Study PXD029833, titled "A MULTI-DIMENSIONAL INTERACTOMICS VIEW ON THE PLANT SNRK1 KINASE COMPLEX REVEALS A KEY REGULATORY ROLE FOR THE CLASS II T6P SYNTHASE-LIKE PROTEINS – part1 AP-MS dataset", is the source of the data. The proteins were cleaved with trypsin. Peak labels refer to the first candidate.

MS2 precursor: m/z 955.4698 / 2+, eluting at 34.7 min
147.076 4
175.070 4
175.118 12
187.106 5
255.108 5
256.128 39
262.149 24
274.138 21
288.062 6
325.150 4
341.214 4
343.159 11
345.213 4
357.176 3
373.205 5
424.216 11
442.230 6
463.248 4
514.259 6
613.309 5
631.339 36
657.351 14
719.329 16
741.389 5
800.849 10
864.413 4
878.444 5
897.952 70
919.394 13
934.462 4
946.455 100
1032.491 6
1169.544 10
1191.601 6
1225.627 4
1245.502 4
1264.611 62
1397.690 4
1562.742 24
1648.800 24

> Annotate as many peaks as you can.
y1 (175.118); b2-NH3 (255.108); y2 (262.149); internal LEN (357.176); b4 (514.259); y7 (719.329); b6 (741.389); b7 (878.444); y16²⁺ (897.952); y9 (919.394); p-H2O²⁺ (946.455); y10 (1032.491); y11 (1169.544); b10 (1191.601); y12-H2O (1264.611); b15 (1648.800)

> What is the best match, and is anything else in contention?
DRLENIHIAESGPSESR [99%]

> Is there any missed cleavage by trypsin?
Uncut after R2; total 1.

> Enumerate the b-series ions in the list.
b4, b6, b7, b10 and b15.